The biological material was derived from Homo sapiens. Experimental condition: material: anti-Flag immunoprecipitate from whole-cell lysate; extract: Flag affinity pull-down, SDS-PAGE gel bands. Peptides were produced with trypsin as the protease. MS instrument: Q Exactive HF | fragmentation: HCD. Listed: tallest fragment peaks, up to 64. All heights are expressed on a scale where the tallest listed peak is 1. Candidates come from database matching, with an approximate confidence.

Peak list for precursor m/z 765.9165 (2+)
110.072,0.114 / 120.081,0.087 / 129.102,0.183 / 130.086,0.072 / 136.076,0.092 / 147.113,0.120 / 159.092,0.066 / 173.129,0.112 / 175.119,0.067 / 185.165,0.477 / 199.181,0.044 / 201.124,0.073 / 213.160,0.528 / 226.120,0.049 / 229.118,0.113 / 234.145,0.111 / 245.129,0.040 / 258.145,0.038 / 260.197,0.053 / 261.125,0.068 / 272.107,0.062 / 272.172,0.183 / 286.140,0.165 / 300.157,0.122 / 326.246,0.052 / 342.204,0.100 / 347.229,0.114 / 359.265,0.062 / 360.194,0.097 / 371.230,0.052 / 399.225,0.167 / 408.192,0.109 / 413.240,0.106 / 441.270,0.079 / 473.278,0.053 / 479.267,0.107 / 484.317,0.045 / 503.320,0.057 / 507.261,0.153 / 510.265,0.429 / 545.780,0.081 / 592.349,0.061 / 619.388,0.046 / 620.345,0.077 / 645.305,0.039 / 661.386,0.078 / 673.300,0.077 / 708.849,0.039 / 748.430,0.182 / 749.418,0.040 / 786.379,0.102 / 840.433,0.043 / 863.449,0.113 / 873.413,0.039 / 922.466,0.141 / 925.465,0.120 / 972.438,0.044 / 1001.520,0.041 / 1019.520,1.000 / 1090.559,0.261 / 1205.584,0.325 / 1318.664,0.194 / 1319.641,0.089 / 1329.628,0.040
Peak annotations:
y1 +K	147.113
y2 +S	234.145
y3 +I	347.229
y5 +GV	503.320
y7 +GT	661.386
y9 +C(+71.04)S	922.466
y10 +P	1019.520
y10^2+	510.265
y11 +A	1090.559
y11^2+	545.780
y12 +D	1205.584
y13 +L	1318.664
b2 +VL	213.160
b3 +L	326.246
b4 +D	441.270
y1-H2O	129.102
y1-NH3	130.086
y10-H2O	1001.520
a2	185.165
IS-CO internal	173.129
IS internal	201.124
LD internal	229.118
TGV internal	258.145
PC(+71.04) internal	272.107
LDA internal	300.157
LLD internal	342.204
TGVI internal	371.230
LLDA internal	413.240
Potential peptides:
  VLLDAPC(+71.04)SGTGVISK, 75%
  something else, 25%
Measured neutral mass: 1529.818 Da